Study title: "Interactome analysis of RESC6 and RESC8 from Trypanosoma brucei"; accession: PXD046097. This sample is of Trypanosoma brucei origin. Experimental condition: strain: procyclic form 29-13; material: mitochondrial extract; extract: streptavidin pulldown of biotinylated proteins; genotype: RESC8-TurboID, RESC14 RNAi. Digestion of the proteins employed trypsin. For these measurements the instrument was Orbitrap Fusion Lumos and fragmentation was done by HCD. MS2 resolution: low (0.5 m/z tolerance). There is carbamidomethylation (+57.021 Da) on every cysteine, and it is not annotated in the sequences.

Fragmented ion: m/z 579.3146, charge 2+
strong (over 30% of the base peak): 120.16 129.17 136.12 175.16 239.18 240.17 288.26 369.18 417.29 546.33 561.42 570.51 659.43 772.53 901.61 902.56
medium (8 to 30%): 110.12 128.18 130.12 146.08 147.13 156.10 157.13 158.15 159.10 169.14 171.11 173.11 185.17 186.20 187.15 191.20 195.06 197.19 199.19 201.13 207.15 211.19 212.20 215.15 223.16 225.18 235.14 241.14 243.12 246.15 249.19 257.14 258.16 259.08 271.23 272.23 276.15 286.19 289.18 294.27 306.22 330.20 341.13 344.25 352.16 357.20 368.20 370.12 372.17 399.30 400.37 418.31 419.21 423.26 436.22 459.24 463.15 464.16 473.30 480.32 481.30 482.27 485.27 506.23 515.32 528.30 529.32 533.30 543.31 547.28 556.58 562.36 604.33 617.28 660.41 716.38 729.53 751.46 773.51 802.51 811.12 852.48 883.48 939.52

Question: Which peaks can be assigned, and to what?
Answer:
- 175.16: y1 +R
- 288.26: y2 +I
- 417.29: y3 +E
- 546.33: y4 +E
- 659.43: y5 +L
- 772.53: y6 +L
- 901.61: y7 +E
- 257.14: b2 +QQ
- 157.13: y1-H2O
- 271.23: y2-NH3
- 399.30: y3-H2O
- 528.30: y4-H2O
- 239.18: b2-H2O
- 240.17: b2-NH3
- 368.20: b3-H2O
- 369.18: b3-NH3
- 481.30: b4-H2O
- 852.48: b7-H2O
- 570.51: parent-H2O++
- 370.12: b3-NH3 isotope
- 418.31: y3 isotope
- 547.28: y4 isotope
- 660.41: y5 isotope
- 773.51: y6 isotope
- 902.56: y7 isotope

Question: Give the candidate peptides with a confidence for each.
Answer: QQELLEEIR
Confidence: high, 99%

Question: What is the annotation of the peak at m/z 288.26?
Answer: At m/z 288.26: y2, corresponding to the last 2 residues (IR), charge 1+.